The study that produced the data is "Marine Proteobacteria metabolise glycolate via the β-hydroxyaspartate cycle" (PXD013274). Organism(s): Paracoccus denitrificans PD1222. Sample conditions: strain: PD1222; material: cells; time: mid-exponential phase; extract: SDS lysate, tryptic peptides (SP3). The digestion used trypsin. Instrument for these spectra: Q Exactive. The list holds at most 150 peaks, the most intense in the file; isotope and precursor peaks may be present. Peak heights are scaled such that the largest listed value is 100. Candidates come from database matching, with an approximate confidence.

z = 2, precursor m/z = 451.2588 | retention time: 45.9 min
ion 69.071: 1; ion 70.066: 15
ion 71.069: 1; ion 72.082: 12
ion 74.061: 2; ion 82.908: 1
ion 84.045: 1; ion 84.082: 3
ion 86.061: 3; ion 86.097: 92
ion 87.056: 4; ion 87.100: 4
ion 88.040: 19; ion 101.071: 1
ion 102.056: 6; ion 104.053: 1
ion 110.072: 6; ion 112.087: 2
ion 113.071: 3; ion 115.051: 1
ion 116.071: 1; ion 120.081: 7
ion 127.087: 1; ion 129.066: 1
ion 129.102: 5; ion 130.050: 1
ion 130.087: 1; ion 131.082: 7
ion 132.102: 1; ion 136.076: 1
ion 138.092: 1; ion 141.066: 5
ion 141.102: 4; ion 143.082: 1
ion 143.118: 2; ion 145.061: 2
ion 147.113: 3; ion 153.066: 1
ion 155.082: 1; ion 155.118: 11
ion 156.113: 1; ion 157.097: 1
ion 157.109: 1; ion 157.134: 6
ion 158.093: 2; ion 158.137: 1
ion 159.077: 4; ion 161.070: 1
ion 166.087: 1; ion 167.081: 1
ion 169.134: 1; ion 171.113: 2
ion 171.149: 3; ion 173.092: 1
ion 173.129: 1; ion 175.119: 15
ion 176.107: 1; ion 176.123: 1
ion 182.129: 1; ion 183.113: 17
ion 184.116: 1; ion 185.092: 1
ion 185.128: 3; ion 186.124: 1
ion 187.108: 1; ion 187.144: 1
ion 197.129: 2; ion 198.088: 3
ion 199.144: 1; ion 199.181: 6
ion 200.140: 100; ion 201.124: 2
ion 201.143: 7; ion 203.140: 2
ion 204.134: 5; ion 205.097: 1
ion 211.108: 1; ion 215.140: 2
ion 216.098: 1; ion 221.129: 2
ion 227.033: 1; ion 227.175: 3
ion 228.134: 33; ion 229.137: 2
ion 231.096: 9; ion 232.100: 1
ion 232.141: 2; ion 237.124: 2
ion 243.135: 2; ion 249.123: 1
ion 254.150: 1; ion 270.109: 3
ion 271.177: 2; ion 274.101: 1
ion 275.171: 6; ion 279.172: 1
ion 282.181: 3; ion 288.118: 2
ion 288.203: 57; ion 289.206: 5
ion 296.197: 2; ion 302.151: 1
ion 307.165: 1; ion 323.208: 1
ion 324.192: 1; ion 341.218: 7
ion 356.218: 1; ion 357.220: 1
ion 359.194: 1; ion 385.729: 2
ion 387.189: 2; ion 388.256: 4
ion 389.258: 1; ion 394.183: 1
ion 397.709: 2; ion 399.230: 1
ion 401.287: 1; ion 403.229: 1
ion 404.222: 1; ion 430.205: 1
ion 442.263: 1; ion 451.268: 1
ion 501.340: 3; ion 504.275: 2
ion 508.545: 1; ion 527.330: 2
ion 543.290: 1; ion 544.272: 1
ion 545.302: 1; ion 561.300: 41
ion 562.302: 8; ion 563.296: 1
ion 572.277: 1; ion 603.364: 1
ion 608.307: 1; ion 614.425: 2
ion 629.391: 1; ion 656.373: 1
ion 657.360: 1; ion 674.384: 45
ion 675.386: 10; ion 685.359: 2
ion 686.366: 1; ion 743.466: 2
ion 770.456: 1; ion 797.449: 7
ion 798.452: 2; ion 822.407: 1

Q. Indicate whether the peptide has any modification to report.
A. No modification to report.

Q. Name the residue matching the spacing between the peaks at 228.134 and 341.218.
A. Taking the difference yields 113.084, in agreement with leucine or isoleucine (L/I), residue mass 113.084.

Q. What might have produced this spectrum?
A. NLIGTDLR (very strong, 99%)

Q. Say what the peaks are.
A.
74.061  immonium T
86.097  immonium L/I
87.056  a1+
87.100  immonium L/I M+1
88.040  immonium D
112.087  immonium R-NH3
131.082  internal-GT-CO
141.066  internal-GT-H2O
143.118  internal-IG-CO
157.109  y1-H2O+
158.093  y1-NH3+
159.077  internal-GT
171.113  internal-IG
175.119  y1+
176.123  y1+ M+1
199.181  internal-LI-CO
200.140  a2+
201.143  a2+ M+1
211.108  b2-NH3+
227.175  internal-LI
228.134  b2+
229.137  b2+ M+1
271.177  y2-NH3+
274.101  internal-GTD
288.203  y2+
289.206  y2+ M+1
323.208  b3-H2O+
324.192  b3-NH3+
341.218  b3+
387.189  internal-IGTD
403.229  y3+
504.275  y4+
543.290  y5-H2O+
544.272  y5-NH3+
561.300  y5+
562.302  y5+ M+1
656.373  y6-H2O+
657.360  y6-NH3+
674.384  y6+
675.386  y6+ M+1

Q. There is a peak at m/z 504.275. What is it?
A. At m/z 504.275 the ion is y4+, which denotes the last 4 residues (TDLR), charge 1+.

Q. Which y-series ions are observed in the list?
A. y1, y2, y3, y4, y5 and y6.

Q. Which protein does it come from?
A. FAS1-like dehydratase domain-containing protein (Pden_3229, A1B716), residues 26 to 33.